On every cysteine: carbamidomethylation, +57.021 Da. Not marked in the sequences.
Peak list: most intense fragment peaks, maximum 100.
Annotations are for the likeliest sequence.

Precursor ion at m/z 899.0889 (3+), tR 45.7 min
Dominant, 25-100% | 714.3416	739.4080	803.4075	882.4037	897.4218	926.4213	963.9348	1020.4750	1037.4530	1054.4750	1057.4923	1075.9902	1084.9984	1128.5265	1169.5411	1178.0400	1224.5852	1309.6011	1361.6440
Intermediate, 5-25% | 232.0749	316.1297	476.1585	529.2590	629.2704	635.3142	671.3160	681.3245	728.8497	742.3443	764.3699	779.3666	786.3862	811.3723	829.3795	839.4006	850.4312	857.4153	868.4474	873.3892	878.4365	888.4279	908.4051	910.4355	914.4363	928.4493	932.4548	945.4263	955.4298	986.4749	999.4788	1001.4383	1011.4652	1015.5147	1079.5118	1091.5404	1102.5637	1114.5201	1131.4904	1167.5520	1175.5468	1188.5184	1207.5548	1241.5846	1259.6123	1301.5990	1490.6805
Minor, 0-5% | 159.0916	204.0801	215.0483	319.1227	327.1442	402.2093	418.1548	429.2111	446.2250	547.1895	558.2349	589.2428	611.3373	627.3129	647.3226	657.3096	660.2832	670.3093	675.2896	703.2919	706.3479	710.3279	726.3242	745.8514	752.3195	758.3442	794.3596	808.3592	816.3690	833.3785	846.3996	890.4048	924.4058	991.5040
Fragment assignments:
y5 635.3142
y6 +A 706.3479
y7 +P 803.4075
y7++ 402.2093
y8 +E 932.4548
y9 +F 1079.5118
b4 558.2349
b5 +L 671.3160
b6 +S 758.3442
b7 +V 857.4153
b7++ 429.2111
b8 +A 928.4493
b9 +E 1057.4923
b9++ 529.2590
b13++ 728.8497
b15++ +CF 882.4037
y7-CH4SO 739.4080
y7-NH3 786.3862
y8-CH4SO 868.4474
y8-H2O 914.4363
y9-CH4SO 1015.5147
y10-CH4SO 1175.5468
y14-NH3++ 811.3723
b7-H2O 839.4006
b8-H2O 910.4355
b11-H2O++ 627.3129
b15-H2O++ 873.3892
Best hit: YHEQLSVAEITNACFEPANQM(ox)VK - 99%
PTMs: oxidation on M21; Theoretical neutral mass: 2694.2418 Da; Share of listed intensity explained: 25%; Backbone bonds with an ion: 12 of 22; Peptide ends: one end was not made by the enzyme; Order not shown by the fragments: Y1-Q4, I10-A13, N19-K23

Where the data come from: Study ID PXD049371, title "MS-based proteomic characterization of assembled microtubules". The specimen is from Bos taurus. The sample: material: purified brain tubulin; treatment: none (purified tubulin). Digestion: trypsin. Instrument used: Q Exactive HF.